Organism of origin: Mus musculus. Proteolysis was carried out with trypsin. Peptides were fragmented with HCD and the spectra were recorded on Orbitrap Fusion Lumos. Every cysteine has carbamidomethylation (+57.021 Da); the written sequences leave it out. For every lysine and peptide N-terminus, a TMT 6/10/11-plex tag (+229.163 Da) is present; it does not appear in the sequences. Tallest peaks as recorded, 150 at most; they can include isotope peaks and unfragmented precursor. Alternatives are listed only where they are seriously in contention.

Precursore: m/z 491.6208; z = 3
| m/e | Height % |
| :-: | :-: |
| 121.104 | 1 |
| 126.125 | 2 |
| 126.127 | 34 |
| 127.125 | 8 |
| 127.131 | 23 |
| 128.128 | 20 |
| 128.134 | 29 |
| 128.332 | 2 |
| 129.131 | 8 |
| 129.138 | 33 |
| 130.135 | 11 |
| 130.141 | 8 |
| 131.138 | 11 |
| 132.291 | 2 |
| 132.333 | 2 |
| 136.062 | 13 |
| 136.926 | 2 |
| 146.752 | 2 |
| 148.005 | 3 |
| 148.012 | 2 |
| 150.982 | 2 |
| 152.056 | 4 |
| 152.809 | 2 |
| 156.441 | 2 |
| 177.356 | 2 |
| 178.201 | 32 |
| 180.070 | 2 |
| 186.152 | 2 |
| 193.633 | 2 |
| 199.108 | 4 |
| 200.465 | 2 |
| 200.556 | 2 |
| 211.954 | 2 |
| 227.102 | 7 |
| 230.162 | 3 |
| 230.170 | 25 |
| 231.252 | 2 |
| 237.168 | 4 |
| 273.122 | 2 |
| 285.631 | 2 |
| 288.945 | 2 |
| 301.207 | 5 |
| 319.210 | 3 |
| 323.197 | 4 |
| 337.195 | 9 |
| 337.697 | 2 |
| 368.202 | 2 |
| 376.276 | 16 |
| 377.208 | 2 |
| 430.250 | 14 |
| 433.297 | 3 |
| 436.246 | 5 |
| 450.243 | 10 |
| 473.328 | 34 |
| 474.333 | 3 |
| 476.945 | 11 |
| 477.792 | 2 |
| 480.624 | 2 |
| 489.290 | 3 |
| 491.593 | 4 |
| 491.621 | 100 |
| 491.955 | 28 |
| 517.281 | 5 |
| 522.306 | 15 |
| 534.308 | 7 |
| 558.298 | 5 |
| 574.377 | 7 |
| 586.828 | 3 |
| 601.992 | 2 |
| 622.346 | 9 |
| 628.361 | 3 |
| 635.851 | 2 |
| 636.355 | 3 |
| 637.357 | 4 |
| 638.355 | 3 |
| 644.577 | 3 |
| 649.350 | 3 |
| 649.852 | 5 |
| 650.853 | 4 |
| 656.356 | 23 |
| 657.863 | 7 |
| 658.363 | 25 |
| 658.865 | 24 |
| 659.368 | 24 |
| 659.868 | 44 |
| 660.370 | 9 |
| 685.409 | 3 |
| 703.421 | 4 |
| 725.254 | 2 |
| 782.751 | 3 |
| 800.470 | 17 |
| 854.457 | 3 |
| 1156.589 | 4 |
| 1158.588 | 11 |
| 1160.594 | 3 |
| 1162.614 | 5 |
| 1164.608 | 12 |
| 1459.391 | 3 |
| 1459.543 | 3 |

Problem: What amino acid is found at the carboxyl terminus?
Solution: That is lysine (K).

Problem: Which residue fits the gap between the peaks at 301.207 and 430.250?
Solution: A residue mass of 129.043, that of glutamate (E), matches the observed gap of 129.043.

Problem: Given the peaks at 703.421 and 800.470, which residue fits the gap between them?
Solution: The residue mass of proline (P) is 97.053, which matches the gap of 97.049.

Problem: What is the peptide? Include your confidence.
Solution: AESRPETPK (very strong, 99%)

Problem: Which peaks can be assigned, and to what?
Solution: 491.62 (p^3); 126.13 (reporter); 473.33 (y2); 129.14 (reporter); 128.13 (reporter); 491.96 (p^3 isotope); 230.17 (whole tag); 127.13 (reporter); 656.36 (b4-NH3); 128.13 (reporter); 800.47 (y5); 376.28 (y1); 522.31 (y7^2); 430.25 (b2); 130.14 (reporter); 131.14 (reporter); 450.24 (b6^2); 337.20 (b4^2); 129.13 (reporter); 130.14 (reporter); 127.13 (reporter); 574.38 (y3); 301.21 (b1); 517.28 (b3); 237.17 (y2^2); 703.42 (y4); 685.41 (y4-H2O); 489.29 (a3); 474.33 (y2 isotope); 586.83 (y8^2); 377.21 (b5-NH3^2); 126.13 (reporter); 337.70 (b4^2 isotope)